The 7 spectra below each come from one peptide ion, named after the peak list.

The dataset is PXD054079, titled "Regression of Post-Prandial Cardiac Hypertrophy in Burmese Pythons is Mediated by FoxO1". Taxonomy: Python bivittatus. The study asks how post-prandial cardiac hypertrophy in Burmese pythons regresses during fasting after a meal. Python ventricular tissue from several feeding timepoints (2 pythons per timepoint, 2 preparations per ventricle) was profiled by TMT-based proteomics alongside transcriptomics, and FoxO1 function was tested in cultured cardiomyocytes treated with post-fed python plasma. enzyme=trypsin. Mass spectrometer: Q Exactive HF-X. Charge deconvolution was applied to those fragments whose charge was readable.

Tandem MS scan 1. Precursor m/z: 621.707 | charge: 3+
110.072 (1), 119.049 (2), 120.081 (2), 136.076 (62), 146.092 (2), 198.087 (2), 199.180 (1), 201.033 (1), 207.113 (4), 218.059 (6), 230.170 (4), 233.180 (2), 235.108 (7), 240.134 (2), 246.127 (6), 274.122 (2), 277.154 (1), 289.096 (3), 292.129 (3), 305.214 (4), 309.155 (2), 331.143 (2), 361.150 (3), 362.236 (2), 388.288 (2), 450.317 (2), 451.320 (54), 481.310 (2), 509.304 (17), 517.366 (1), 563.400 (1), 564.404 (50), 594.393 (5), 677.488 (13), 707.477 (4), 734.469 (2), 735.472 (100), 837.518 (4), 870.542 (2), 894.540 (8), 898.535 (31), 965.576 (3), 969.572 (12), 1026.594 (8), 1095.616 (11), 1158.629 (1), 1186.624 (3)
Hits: {"[TMTpro]-GFIIYAGC[Carbamidomethyl]LLK[TMTpro]": "99%"}
Modified residues: a TMTpro tag on the N-terminus, carbamidomethylation on C8 and a TMTpro tag on K11
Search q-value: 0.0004
From protein: D-beta-hydroxybutyrate dehydrogenase, mitochondrial (BDH1, A0A9F5JFF0)
Marked peaks:
110.072 1 unassigned
119.049 2 unassigned
120.081 2 F immonium
136.076 62 Y immonium
146.092 2 unassigned
198.087 2 unassigned
199.180 1 unassigned
201.033 1 unassigned
207.113 4 int. YA-CO
218.059 6 int. GC[Carbamidomethyl]
230.170 4 unassigned
233.180 2 unassigned
235.108 7 int. YA
240.134 2 unassigned
246.127 6 int. C[Carbamidomethyl]L-CO
274.122 2 int. C[Carbamidomethyl]L
277.154 1 int. IY
289.096 3 int. AGC[Carbamidomethyl]
292.129 3 int. YAG
305.214 4 whole tag
309.155 2 unassigned
331.143 2 int. GC[Carbamidomethyl]L
361.150 3 unassigned
362.236 2 b1
388.288 2 unassigned
450.317 2 unassigned
451.320 54 y1
481.310 2 a2
509.304 17 b2
517.366 1 unassigned
563.400 1 unassigned
564.404 50 y2
594.393 5 a3
677.488 13 y3
707.477 4 a4
734.469 2 unassigned
735.472 100 b4
837.518 4 y4
870.542 2 a5
894.540 8 y5
898.535 31 b5
965.576 3 y6
969.572 12 b6
1026.594 8 b7
1095.616 11 unassigned
1158.629 1 a8
1186.624 3 b8

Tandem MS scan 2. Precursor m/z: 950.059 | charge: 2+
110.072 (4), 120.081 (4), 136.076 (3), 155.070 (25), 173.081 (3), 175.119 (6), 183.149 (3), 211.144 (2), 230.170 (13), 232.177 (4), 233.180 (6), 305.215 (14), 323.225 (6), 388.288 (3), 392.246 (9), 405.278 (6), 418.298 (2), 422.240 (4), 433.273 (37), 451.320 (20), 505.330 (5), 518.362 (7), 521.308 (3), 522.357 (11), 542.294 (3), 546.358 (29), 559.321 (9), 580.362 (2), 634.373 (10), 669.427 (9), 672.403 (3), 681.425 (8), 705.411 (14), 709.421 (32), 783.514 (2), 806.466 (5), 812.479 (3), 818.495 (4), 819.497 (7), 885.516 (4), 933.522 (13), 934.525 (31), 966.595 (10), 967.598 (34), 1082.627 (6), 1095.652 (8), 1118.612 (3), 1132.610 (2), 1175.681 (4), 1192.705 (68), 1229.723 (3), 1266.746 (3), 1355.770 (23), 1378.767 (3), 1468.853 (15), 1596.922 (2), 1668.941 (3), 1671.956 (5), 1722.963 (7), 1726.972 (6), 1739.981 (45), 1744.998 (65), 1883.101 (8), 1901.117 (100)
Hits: {"[TMTpro]-SLEALDPSLFAK[TMTpro]": "90%"}
Modified residues: a TMTpro tag on the N-terminus and a TMTpro tag on K12
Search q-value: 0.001
From protein: Splicing factor 3A subunit 3 (SF3A3, A0A9F5J5H8)
Marked peaks:
110.072 4 unassigned
120.081 4 F immonium
136.076 3 unassigned
155.070 25 unassigned
173.081 3 unassigned
175.119 6 unassigned
183.149 3 unassigned
211.144 2 unassigned
230.170 13 unassigned
232.177 4 unassigned
233.180 6 unassigned
305.215 14 whole tag
323.225 6 unassigned
388.288 3 unassigned
392.246 9 b1
405.278 6 unassigned
418.298 2 unassigned
422.240 4 unassigned
433.273 37 unassigned
451.320 20 y1
505.330 5 b2
518.362 7 unassigned
521.308 3 unassigned
522.357 11 y2
542.294 3 unassigned
546.358 29 unassigned
559.321 9 unassigned
580.362 2 unassigned
634.373 10 b3
669.427 9 y3
672.403 3 unassigned
681.425 8 unassigned
705.411 14 b4
709.421 32 unassigned
783.514 2 unassigned
806.466 5 unassigned
812.479 3 unassigned
818.495 4 b5
819.497 7 unassigned
885.516 4 unassigned
933.522 13 b6
934.525 31 unassigned
966.595 10 y6
967.598 34 unassigned
1082.627 6 unassigned
1095.652 8 unassigned
1118.612 3 unassigned
1132.610 2 unassigned
1175.681 4 unassigned
1192.705 68 unassigned
1229.723 3 unassigned
1266.746 3 unassigned
1355.770 23 unassigned
1378.767 3 unassigned
1468.853 15 unassigned
1596.922 2 unassigned
1668.941 3 unassigned
1671.956 5 unassigned
1722.963 7 unassigned
1726.972 6 unassigned
1739.981 45 unassigned
1744.998 65 unassigned
1883.101 8 unassigned
1901.117 100 unassigned

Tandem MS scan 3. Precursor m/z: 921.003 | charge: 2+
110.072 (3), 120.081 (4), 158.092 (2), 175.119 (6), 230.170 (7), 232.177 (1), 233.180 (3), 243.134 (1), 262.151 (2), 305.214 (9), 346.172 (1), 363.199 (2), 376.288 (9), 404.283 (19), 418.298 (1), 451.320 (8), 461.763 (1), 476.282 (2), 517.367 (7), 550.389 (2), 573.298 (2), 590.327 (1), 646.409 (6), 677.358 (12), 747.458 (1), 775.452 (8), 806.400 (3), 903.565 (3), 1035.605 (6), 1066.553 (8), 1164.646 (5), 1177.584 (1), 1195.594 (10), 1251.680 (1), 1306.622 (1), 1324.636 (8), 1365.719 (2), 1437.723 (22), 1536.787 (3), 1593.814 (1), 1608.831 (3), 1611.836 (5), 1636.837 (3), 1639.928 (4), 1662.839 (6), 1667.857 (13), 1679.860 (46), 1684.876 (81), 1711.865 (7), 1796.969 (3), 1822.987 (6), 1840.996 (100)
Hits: {"[TMTpro]-VLEEFLESNLTSR": "99%"}
Modified residues: a TMTpro tag on the N-terminus
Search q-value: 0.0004
From protein: Pyridoxal phosphate phosphatase PHOSPHO2 isoform X1 (PHOSPHO2, A0A9F5MZJ8)
Marked peaks:
110.072 3 unassigned
120.081 4 F immonium
158.092 2 y1-NH3
175.119 6 y1
230.170 7 unassigned
232.177 1 unassigned
233.180 3 unassigned
243.134 1 unassigned
262.151 2 y2
305.214 9 whole tag
346.172 1 y3-NH3
363.199 2 y3
376.288 9 a1
404.283 19 b1
418.298 1 unassigned
451.320 8 unassigned
461.763 1 unassigned
476.282 2 y4
517.367 7 b2
550.389 2 unassigned
573.298 2 y5-NH3
590.327 1 y5
646.409 6 b3
677.358 12 y6
747.458 1 a4
775.452 8 b4
806.400 3 y7
903.565 3 unassigned
1035.605 6 b6
1066.553 8 y9
1164.646 5 b7
1177.584 1 y10-H2O
1195.594 10 y10
1251.680 1 b8
1306.622 1 y11-H2O
1324.636 8 y11
1365.719 2 b9
1437.723 22 y12
1536.787 3 unassigned
1593.814 1 unassigned
1608.831 3 unassigned
1611.836 5 unassigned
1636.837 3 unassigned
1639.928 4 unassigned
1662.839 6 unassigned
1667.857 13 unassigned
1679.860 46 unassigned
1684.876 81 unassigned
1711.865 7 unassigned
1796.969 3 unassigned
1822.987 6 unassigned
1840.996 100 parent

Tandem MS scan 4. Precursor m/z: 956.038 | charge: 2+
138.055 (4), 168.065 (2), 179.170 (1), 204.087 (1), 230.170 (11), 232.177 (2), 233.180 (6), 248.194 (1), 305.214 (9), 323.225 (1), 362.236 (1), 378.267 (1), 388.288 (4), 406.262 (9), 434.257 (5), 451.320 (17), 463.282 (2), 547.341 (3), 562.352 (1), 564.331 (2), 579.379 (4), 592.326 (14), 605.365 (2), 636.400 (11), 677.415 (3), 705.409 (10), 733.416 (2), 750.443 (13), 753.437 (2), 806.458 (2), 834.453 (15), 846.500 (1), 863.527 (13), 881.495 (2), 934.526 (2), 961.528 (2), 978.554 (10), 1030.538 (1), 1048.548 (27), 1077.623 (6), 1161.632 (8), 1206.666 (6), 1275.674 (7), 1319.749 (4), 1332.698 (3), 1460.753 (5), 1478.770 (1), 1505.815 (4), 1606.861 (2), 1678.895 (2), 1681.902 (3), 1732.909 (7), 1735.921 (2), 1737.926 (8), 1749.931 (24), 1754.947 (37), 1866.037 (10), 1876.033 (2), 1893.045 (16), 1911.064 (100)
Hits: {"[TMTpro]-TGEIEVDINGQK[TMTpro]": "99%"}
Modified residues: a TMTpro tag on the N-terminus and a TMTpro tag on K12
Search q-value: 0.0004
From protein: Plexin-B2 (LOC103064452, A0A9F3QTY3)
Marked peaks:
138.055 4 unassigned
168.065 2 unassigned
179.170 1 unassigned
204.087 1 unassigned
230.170 11 unassigned
232.177 2 unassigned
233.180 6 unassigned
248.194 1 unassigned
305.214 9 whole tag
323.225 1 unassigned
362.236 1 unassigned
378.267 1 a1
388.288 4 unassigned
406.262 9 b1
434.257 5 unassigned
451.320 17 y1
463.282 2 b2
547.341 3 unassigned
562.352 1 y2-NH3
564.331 2 a3
579.379 4 y2
592.326 14 b3
605.365 2 unassigned
636.400 11 y3
677.415 3 a4
705.409 10 b4
733.416 2 y4-NH3
750.443 13 y4
753.437 2 unassigned
806.458 2 a5
834.453 15 b5
846.500 1 y5-NH3
863.527 13 y5
881.495 2 unassigned
934.526 2 unassigned
961.528 2 y6-NH3
978.554 10 y6
1030.538 1 b7-H2O
1048.548 27 b7
1077.623 6 y7
1161.632 8 b8
1206.666 6 y8
1275.674 7 b9
1319.749 4 y9
1332.698 3 b10
1460.753 5 b11
1478.770 1 unassigned
1505.815 4 y11
1606.861 2 unassigned
1678.895 2 unassigned
1681.902 3 unassigned
1732.909 7 unassigned
1735.921 2 unassigned
1737.926 8 unassigned
1749.931 24 unassigned
1754.947 37 unassigned
1866.037 10 unassigned
1876.033 2 unassigned
1893.045 16 unassigned
1911.064 100 parent

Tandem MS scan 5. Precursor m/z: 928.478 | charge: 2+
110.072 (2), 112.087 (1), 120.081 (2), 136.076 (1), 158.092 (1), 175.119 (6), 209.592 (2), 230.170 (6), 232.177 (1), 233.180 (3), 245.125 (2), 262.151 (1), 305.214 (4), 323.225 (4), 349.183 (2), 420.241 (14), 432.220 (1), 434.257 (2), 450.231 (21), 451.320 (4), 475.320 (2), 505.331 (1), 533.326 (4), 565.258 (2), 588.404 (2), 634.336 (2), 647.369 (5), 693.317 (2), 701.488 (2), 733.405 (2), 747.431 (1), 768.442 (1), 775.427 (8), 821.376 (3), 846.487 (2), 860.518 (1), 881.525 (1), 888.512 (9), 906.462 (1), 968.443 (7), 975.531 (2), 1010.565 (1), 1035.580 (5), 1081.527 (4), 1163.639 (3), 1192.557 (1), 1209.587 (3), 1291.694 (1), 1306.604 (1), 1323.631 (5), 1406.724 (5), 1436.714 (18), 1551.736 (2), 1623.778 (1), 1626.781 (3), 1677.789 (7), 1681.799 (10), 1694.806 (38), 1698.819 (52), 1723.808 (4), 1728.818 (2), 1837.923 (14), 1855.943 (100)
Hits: {"[TMTpro]-DLNQLFQQDTSSR": "99%"}
Modified residues: a TMTpro tag on the N-terminus
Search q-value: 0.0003
From protein: ELKS/Rab6-interacting/CAST family member 1 (ERC1, A0A9F2R2M3)
Marked peaks:
110.072 2 unassigned
112.087 1 R-NH3 immonium
120.081 2 F immonium
136.076 1 unassigned
158.092 1 y1-NH3
175.119 6 y1
209.592 2 unassigned
230.170 6 unassigned
232.177 1 unassigned
233.180 3 unassigned
245.125 2 y2-NH3
262.151 1 y2
305.214 4 whole tag
323.225 4 unassigned
349.183 2 y3
420.241 14 b1
432.220 1 y4-H2O
434.257 2 unassigned
450.231 21 y4
451.320 4 unassigned
475.320 2 unassigned
505.331 1 a2
533.326 4 b2
565.258 2 y5
588.404 2 unassigned
634.336 2 unassigned
647.369 5 b3
693.317 2 y6
701.488 2 unassigned
733.405 2 unassigned
747.431 1 a4
768.442 1 unassigned
775.427 8 b4
821.376 3 y7
846.487 2 unassigned
860.518 1 a5
881.525 1 unassigned
888.512 9 b5
906.462 1 unassigned
968.443 7 y8
975.531 2 unassigned
1010.565 1 unassigned
1035.580 5 b6
1081.527 4 y9
1163.639 3 b7
1192.557 1 y10-NH3
1209.587 3 y10
1291.694 1 b8
1306.604 1 y11-NH3
1323.631 5 y11
1406.724 5 b9
1436.714 18 y12
1551.736 2 unassigned
1623.778 1 unassigned
1626.781 3 unassigned
1677.789 7 unassigned
1681.799 10 unassigned
1694.806 38 unassigned
1698.819 52 unassigned
1723.808 4 unassigned
1728.818 2 unassigned
1837.923 14 unassigned
1855.943 100 parent

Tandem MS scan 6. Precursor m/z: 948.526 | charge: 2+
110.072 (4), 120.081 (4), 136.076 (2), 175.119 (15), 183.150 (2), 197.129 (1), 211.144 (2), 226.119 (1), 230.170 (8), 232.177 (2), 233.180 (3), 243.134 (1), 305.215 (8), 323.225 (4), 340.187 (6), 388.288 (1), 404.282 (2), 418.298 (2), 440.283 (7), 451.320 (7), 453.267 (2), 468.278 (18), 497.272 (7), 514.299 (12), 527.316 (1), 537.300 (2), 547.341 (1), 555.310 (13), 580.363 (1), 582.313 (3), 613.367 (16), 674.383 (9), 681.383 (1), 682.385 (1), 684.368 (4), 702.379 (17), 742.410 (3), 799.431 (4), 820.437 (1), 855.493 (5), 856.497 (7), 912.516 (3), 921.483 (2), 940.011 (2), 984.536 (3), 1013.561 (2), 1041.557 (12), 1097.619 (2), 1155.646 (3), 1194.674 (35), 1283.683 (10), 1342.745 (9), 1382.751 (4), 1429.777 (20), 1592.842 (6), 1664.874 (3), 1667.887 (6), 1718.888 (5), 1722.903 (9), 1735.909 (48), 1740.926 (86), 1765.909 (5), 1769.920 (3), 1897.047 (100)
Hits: {"[TMTpro]-YSFPIEIEVPLER": "99%"}
Modified residues: a TMTpro tag on the N-terminus
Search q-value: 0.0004
From protein: DNA-dependent protein kinase catalytic subunit (LOC103061618, A0A9F2WJ16)
Marked peaks:
110.072 4 unassigned
120.081 4 F immonium
136.076 2 Y immonium
175.119 15 y1
183.150 2 unassigned
197.129 1 unassigned
211.144 2 unassigned
226.119 1 unassigned
230.170 8 unassigned
232.177 2 unassigned
233.180 3 unassigned
243.134 1 unassigned
305.215 8 whole tag
323.225 4 unassigned
340.187 6 int. PIE
388.288 1 unassigned
404.282 2 unassigned
418.298 2 unassigned
440.283 7 a1
451.320 7 unassigned
453.267 2 int. PIEI
468.278 18 b1
497.272 7 y4-NH3
514.299 12 y4
527.316 1 a2
537.300 2 b2-H2O
547.341 1 unassigned
555.310 13 b2
580.363 1 unassigned
582.313 3 int. PIEIE
613.367 16 y5
674.383 9 a3
681.383 1 int. PIEIEV
682.385 1 unassigned
684.368 4 b3-H2O
702.379 17 b3
742.410 3 y6
799.431 4 b4
820.437 1 unassigned
855.493 5 y7
856.497 7 unassigned
912.516 3 b5
921.483 2 unassigned
940.011 2 parent-NH3(2+)
984.536 3 y8
1013.561 2 a6
1041.557 12 b6
1097.619 2 y9
1155.646 3 unassigned
1194.674 35 y10
1283.683 10 b8
1342.745 9 unassigned
1382.751 4 b9
1429.777 20 unassigned
1592.842 6 unassigned
1664.874 3 unassigned
1667.887 6 unassigned
1718.888 5 unassigned
1722.903 9 unassigned
1735.909 48 unassigned
1740.926 86 unassigned
1765.909 5 unassigned
1769.920 3 unassigned
1897.047 100 unassigned

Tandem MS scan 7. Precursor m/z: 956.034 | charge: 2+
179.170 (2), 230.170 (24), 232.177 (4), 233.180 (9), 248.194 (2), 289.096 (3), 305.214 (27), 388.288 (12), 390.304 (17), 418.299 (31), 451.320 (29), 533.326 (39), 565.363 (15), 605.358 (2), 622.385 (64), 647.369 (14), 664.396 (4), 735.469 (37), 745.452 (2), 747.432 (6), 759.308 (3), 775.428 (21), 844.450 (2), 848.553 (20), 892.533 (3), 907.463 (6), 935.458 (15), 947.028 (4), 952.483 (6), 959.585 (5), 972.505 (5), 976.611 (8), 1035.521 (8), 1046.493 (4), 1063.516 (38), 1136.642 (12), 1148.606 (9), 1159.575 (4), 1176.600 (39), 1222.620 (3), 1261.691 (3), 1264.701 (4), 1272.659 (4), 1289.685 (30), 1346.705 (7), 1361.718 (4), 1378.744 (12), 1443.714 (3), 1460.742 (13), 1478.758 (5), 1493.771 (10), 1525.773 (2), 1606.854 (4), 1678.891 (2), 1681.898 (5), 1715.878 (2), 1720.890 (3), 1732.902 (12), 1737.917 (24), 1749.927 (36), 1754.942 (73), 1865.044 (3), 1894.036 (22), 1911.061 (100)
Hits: {"[TMTpro]-IDNQC[Carbamidomethyl]QLLGNK[TMTpro]": "99%"}
Modified residues: a TMTpro tag on the N-terminus, carbamidomethylation on C5 and a TMTpro tag on K11
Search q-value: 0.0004
From protein: Tropomodulin-1 isoform X2 (TMOD1, A0A9F5JAH7)
Marked peaks:
179.170 2 unassigned
230.170 24 unassigned
232.177 4 unassigned
233.180 9 unassigned
248.194 2 unassigned
289.096 3 int. QC[Carbamidomethyl]
305.214 27 whole tag
388.288 12 unassigned
390.304 17 a1
418.299 31 b1
451.320 29 y1
533.326 39 b2
565.363 15 y2
605.358 2 y3-NH3
622.385 64 y3
647.369 14 b3
664.396 4 unassigned
735.469 37 y4
745.452 2 unassigned
747.432 6 a4
759.308 3 unassigned
775.428 21 b4
844.450 2 unassigned
848.553 20 y5
892.533 3 unassigned
907.463 6 a5
935.458 15 b5
947.028 4 parent-H2O(2+)
952.483 6 unassigned
959.585 5 y6-NH3
972.505 5 unassigned
976.611 8 y6
1035.521 8 a6
1046.493 4 b6-NH3
1063.516 38 b6
1136.642 12 y7
1148.606 9 a7
1159.575 4 b7-NH3
1176.600 39 b7
1222.620 3 unassigned
1261.691 3 a8
1264.701 4 y8
1272.659 4 b8-NH3
1289.685 30 b8
1346.705 7 b9
1361.718 4 y9-NH3
1378.744 12 y9
1443.714 3 b10-NH3
1460.742 13 b10
1478.758 5 unassigned
1493.771 10 y10
1525.773 2 unassigned
1606.854 4 unassigned
1678.891 2 unassigned
1681.898 5 unassigned
1715.878 2 unassigned
1720.890 3 unassigned
1732.902 12 unassigned
1737.917 24 unassigned
1749.927 36 unassigned
1754.942 73 unassigned
1865.044 3 unassigned
1894.036 22 unassigned
1911.061 100 parent